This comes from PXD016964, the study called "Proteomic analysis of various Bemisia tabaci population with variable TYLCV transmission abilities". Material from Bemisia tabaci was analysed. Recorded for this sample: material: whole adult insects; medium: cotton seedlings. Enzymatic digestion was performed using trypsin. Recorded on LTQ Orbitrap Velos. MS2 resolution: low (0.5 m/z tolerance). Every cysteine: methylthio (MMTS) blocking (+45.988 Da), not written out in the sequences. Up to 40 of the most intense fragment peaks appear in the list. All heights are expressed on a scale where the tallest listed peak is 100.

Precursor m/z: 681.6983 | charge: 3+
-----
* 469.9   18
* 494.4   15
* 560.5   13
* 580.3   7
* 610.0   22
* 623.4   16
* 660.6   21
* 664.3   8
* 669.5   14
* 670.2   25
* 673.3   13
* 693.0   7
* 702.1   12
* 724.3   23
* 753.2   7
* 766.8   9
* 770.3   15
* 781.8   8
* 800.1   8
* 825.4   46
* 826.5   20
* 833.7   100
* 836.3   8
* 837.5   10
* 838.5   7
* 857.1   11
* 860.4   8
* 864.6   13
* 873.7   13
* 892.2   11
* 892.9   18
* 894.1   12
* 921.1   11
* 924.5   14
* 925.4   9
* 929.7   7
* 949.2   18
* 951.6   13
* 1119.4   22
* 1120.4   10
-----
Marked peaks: 494.4 [y4], 560.5 [b12++], 610.0 [b13++], 623.4 [y5], 660.6 [b14++ or b7], 664.3 [y12++], 702.1 [b15-H2O++], 724.3 [y6], 800.1 [y16++], 825.4 [y7], 826.5 [y7 M+1], 857.1 [b17++], 873.7 [y17++], 892.9 [b18++], 924.5 [y8], 925.4 [y8 M+1], 949.2 [b19++], 1119.4 [b12], 1120.4 [b12 M+1]
Leading candidate: IAIFGASGMTGLVTTEYALK (99%)
Theoretical neutral mass: 2042.0758 Da | Bond coverage: 11 of 19 | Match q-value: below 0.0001 | From protein: NAD(P)-binding domain-containing protein (BEMITA_LOCUS3700, A0A9P0A4I5) | Location: 44-63 | Measured neutral mass: 2042.073 Da